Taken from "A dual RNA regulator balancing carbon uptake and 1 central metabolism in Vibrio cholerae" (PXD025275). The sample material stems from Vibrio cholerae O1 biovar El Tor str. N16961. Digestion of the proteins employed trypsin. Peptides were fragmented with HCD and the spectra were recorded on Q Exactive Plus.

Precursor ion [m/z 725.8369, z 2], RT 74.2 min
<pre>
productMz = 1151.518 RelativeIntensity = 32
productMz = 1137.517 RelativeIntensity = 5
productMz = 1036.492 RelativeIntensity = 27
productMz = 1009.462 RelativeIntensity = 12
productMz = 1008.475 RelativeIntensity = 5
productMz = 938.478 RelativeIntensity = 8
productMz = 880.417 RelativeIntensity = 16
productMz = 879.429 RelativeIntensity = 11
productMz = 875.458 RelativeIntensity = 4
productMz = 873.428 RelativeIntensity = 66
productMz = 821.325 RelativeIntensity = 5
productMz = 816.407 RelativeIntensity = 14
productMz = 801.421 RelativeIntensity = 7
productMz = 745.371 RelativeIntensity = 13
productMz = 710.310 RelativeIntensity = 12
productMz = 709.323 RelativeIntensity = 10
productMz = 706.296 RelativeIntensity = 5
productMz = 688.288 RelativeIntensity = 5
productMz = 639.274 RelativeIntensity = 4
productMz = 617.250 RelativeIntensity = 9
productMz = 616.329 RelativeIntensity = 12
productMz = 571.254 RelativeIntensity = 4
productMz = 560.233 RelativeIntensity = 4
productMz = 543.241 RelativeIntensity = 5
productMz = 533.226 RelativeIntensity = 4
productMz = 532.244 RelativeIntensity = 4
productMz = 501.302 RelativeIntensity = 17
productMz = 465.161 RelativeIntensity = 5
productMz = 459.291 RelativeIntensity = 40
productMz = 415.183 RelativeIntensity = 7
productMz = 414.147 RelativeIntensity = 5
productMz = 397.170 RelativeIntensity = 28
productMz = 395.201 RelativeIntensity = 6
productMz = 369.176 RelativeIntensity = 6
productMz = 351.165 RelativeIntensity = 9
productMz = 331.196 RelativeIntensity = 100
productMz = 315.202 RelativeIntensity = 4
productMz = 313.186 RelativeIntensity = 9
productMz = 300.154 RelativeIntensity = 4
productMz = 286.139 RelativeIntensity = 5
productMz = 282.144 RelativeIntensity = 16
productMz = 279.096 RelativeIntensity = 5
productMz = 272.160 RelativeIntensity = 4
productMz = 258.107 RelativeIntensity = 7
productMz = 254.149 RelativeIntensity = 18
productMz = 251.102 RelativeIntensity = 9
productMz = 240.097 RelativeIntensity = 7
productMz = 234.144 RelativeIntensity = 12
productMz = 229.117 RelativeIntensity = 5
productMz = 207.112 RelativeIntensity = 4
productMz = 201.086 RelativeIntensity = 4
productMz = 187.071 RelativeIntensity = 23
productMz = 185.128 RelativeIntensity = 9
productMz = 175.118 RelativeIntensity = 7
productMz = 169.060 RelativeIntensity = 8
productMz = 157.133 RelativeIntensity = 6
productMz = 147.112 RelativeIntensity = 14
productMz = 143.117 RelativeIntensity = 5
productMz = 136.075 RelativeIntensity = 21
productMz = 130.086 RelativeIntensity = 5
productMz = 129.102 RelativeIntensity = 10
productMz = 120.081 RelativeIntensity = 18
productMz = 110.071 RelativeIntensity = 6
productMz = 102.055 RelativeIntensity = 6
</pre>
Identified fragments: 331.20 [y3]; 873.43 [y9]; 1151.52 [y11]; 397.17 [b4-18]; 1036.49 [y10]; 187.07 [b2]; 136.08 [imm. Y]; 501.30 [y5]; 282.14 [b3-18]; 147.11 [y1]; 816.41 [y8]; 745.37 [y7]; 234.14 [y2]; 616.33 [y6]; 129.10 [y1-18]; 313.19 [y3-18]; 251.10 [int DY-28]; 617.25 [b6-18]; 169.06 [b2-18]; 415.18 [b4]; 258.11 [int GAE]; 240.10 [int GAE-18]; 102.06 [a1]; 706.30 [b7]; 229.12 [int ID]; 130.09 [y1-17]; 286.14 [int GID]; 279.10 [int DY]; 688.29 [b7-18]; 560.23 [b5-18]; 201.09 [int AE]; 272.16 [a3]; 300.15 [b3]
Putative peptide: EGIDYGAEDGLPSK
Confidence in the match: secure
Not ruled out: -
Formula: C62H95N15O25
Calculated mass: 1449.6624 Da
Precursor error: -2.1 ppm
Bonds covered: 11 of 13
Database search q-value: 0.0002
Species: Vibrio cholerae